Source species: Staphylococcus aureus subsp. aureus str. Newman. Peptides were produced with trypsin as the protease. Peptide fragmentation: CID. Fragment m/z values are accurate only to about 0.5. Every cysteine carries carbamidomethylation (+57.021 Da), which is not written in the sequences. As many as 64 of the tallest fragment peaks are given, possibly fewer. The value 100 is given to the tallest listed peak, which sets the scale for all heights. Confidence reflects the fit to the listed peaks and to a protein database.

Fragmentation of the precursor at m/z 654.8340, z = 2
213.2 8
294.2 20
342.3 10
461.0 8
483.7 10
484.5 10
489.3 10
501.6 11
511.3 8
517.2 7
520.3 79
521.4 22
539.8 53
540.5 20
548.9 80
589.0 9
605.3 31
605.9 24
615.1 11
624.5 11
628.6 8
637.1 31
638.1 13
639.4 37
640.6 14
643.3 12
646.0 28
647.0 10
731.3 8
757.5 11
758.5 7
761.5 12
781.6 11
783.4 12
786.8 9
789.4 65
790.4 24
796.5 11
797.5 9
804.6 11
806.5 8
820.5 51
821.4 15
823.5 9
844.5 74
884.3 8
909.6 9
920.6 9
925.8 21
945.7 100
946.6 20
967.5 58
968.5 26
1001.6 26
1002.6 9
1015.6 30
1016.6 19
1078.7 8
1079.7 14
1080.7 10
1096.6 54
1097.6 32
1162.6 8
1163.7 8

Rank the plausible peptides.
VLEFYHPEFK
Match probability: 0.99

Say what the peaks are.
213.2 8 b2+
294.2 20 y2+
342.3 10 b3+
461.0 8 ?
483.7 10 ?
484.5 10 y7++
489.3 10 b4+
501.6 11 ?
511.3 8 ?
517.2 7 ?
520.3 79 y4+
521.4 22 y4+ isotope
539.8 53 ?
540.5 20 ?
548.9 80 y8++
589.0 9 ?
605.3 31 y9++
605.9 24 ?
615.1 11 ?
624.5 11 ?
628.6 8 ?
637.1 31 ?
638.1 13 ?
639.4 37 ?
640.6 14 ?
643.3 12 ?
646.0 28 precursor-H2O++
647.0 10 ?
731.3 8 ?
757.5 11 ?
758.5 7 ?
761.5 12 ?
781.6 11 ?
783.4 12 ?
786.8 9 ?
789.4 65 b6+
790.4 24 b6+ isotope
796.5 11 ?
797.5 9 ?
804.6 11 ?
806.5 8 ?
820.5 51 y6+
821.4 15 y6+ isotope
823.5 9 ?
844.5 74 ?
884.3 8 ?
909.6 9 ?
920.6 9 ?
925.8 21 ?
945.7 100 ?
946.6 20 ?
967.5 58 y7+
968.5 26 y7+ isotope
1001.6 26 ?
1002.6 9 ?
1015.6 30 b8+
1016.6 19 b8+ isotope
1078.7 8 ?
1079.7 14 ?
1080.7 10 ?
1096.6 54 y8+
1097.6 32 y8+ isotope
1162.6 8 b9+
1163.7 8 ?

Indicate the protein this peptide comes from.
UPF0473 protein NWMN_1516 (NWMN_1516, A6QHF6), residues 34 to 43.